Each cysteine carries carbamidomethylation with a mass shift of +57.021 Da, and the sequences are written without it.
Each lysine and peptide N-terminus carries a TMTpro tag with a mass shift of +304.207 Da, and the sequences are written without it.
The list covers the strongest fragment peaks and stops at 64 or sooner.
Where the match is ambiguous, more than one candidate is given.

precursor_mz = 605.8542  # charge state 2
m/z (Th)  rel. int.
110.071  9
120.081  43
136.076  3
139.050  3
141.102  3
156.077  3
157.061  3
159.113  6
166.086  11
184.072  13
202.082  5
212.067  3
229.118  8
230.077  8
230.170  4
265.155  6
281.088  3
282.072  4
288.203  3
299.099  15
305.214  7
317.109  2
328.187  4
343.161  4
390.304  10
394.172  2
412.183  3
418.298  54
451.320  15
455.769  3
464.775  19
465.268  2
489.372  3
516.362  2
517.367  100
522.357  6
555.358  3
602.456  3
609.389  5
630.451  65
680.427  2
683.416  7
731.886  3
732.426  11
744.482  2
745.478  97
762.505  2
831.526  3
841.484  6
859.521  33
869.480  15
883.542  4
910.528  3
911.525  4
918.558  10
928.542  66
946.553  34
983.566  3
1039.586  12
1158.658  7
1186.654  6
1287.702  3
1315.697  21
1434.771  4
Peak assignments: 166.086 is y1 +F, 265.155 is y2 +V, 418.298 is b1 +I, 517.367 is b2 +V, 630.451 is b3 +L, 745.478 is b4 +D, 859.521 is b5 +N, 946.553 is b6 +S, 928.542 is b6-H2O, 390.304 is a1, 489.372 is a2, 602.456 is a3, 831.526 is a5, 918.558 is a6, 184.072 is internal NS-H2O, 202.082 is internal NS, 229.118 is internal LD, 230.077 is internal DN, 299.099 is internal DNS-H2O, 317.109 is internal DNS, 328.187 is internal VLD, 343.161 is internal LDN, 120.081 is Imm-F, 305.214 is whole tag
Sequences that fit:
1. IVLDNSVF, secure, 99%
Chemical formula: C50[13C]7H92N10[15N]2O16
Monoisotopic mass: 1209.6930 Da
Cleavages seen: 7 of 7
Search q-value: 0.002
Protein: Clathrin heavy chain 1 (Cltc, P11442)
Species: Rattus norvegicus
Precursor neutral mass: 1209.694 Da
Peptide ends: one end was not made by the enzyme
Residues the ladder does not order: none

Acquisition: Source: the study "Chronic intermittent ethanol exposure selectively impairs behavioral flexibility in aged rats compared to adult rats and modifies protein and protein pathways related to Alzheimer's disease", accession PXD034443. Sample from Rattus norvegicus. Experimental condition: material: hippocampus; time: young adult (8 weeks old at start); tmt mix: ethanol gavage and water gavage rats; fraction: 5. The digestion used trypsin. Spectrometer: Q Exactive HF.